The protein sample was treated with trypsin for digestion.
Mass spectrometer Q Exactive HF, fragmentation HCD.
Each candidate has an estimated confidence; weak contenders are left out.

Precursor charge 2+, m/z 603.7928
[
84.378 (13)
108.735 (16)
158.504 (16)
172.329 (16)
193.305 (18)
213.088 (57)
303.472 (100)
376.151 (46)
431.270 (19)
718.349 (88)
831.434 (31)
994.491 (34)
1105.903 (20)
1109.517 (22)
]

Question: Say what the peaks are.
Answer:
| m/z | ion |
|---|---|
| 718.349 | y6 |
| 213.088 | b2 |
| 376.151 | b3 |
| 994.491 | y8 |
| 831.434 | y7 |
| 1109.517 | y9 |
| 431.270 | y3 |

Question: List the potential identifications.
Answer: PDYLGDDQRK (99%)